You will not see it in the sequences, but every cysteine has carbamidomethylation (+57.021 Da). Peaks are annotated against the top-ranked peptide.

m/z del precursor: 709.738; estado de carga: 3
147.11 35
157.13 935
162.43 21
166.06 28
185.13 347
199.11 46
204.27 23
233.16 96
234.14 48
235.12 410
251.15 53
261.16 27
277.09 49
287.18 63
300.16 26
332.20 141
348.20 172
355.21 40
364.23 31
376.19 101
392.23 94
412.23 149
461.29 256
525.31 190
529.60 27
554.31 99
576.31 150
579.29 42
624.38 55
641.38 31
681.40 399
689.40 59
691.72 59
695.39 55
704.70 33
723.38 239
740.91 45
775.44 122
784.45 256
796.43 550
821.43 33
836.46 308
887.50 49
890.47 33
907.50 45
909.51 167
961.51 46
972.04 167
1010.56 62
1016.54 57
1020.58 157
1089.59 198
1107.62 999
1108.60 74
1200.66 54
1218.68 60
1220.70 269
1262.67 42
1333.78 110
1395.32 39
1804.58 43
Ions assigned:
y1: 147.11
y3: 355.21
y4: 412.23
y5: 525.31
y6: 624.38
y7: 681.40
y8: 796.43
y9: 909.51
y10: 1010.56
y11: 1107.62
y11++: 554.31
y12: 1220.70
y13: 1333.78
y15++: 784.45
y18++: 972.04
b2: 185.13
b3: 332.20
b8: 907.50
b9: 1020.58
b11: 1218.68
y11-H2O: 1089.59
y15-H2O++: 775.44
a2: 157.13
PT internal: 199.11
IF-CO internal: 233.16
PH internal: 235.12
HL internal: 251.15
IF internal: 261.16
PHL internal: 348.20
FLD internal: 376.19
PHLL internal: 461.29
ID: AIFLDPHLLPTLN[Deamidated]GVLGHAK, confident
PTMs: deamidation on N13; Intensity explained: 78%; Bond coverage: 15 of 19; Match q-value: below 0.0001; Precursor neutral mass: 2126.192 Da

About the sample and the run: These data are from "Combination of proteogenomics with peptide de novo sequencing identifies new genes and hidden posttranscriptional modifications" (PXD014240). Sampled organism(s): Sordaria macrospora. Conditions of this sample: strain: R19027 (wild type); genotype: wild type; genome: PRJNA391581; material: mycelium; time: 7 days; medium: BMM liquid medium; method: trypsin digestion, pH 8. Digestion enzyme: trypsin.